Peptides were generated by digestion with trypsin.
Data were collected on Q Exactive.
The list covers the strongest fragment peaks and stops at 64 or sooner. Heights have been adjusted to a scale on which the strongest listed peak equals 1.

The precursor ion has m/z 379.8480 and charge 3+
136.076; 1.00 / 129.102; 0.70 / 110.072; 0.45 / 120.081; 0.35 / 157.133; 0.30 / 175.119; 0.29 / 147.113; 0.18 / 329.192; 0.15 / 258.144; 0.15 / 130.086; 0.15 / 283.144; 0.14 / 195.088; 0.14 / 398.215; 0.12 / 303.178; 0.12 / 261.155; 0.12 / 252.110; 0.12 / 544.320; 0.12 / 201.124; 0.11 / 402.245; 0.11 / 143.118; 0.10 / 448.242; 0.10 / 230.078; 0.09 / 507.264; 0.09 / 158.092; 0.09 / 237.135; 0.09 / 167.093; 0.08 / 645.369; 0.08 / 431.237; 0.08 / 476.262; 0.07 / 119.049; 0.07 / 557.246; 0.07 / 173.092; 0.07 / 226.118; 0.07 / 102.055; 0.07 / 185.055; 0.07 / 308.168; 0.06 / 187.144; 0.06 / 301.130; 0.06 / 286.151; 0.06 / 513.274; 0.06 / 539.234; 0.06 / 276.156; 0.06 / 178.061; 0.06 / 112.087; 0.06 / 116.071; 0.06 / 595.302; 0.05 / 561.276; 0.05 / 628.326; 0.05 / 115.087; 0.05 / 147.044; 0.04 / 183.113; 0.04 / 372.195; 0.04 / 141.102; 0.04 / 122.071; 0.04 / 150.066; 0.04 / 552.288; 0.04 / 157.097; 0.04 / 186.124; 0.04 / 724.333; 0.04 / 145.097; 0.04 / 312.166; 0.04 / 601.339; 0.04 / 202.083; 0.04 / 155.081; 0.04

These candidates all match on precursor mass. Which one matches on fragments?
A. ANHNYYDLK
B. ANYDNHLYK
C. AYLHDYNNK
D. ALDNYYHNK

D
For the b and y ions, the match counts are 1 for A, 1 for B, 2 for C and 5 for D.

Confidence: 99%
Matched peaks:
ion	m/z
immonium Y	136.076
y1-18	129.102
immonium H	110.072
a2	157.133
y1	147.113
y1-17	130.086
y3	398.215
y2	261.155
y4	561.276
y5	724.333